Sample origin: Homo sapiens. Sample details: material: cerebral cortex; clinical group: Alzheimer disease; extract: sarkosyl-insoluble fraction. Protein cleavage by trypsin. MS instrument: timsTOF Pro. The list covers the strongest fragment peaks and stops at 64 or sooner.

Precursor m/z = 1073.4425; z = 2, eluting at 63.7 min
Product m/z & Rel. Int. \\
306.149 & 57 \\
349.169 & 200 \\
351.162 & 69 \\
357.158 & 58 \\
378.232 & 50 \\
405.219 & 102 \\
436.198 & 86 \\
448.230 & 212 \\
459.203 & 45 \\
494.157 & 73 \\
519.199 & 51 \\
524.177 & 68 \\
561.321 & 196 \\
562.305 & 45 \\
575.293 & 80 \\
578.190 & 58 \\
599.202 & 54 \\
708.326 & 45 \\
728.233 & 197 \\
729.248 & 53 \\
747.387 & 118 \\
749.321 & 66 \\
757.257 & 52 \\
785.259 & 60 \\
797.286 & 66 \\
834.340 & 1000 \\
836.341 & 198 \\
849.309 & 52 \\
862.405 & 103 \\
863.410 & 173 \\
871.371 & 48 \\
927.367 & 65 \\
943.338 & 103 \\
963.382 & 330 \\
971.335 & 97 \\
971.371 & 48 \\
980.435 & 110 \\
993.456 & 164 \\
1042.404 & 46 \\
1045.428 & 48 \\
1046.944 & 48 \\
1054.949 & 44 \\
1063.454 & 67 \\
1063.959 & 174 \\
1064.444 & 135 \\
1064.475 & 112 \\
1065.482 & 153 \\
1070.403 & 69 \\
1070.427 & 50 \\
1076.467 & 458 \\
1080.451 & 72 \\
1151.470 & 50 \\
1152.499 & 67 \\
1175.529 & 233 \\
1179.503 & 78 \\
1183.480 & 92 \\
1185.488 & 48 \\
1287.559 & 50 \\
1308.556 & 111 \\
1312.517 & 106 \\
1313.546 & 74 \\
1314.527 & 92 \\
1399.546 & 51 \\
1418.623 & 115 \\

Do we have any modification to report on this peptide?
Yes, it bears propionamide on C1, propionamide on C3 and propionamide on C16.

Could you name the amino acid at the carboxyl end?
The residue is arginine (R).

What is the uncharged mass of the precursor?
Result 2144.870 Da; calc: (m/z − 1.00728) × 2.

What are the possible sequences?
C[+71.0371]SC[+71.0371]YEGWVLEPDGESC[+71.0371]R
Est. probability: 99%

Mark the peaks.
| m/z | ion |
|---|---|
| 349.169 | y2+ |
| 436.198 | y3+ |
| 524.177 | internal C[+71.0371]YEG |
| 599.202 | b4+ |
| 728.233 | b5+ |
| 757.257 | a6+ |
| 785.259 | b6+ |
| 834.340 | y7+ |
| 943.338 | a7+ |
| 963.382 | y8+ |
| 971.335 | b7+ |
| 1042.404 | a8+ |
| 1064.444 | precursor-H2O++ |
| 1070.403 | b8+ |
| 1076.467 | y9+ |
| 1175.529 | y10+ |
| 1183.480 | b9+ |
| 1312.517 | b10+ |
| 1418.623 | y12+ |
Another precursor seems to contribute: VSFASTDEQDAMDGELVC[+71.0371]R, charge 2, m/z 1072.47; its peaks: y3+ 448.230, y7+ 862.405, b10+ 1080.451, y10+ 1179.503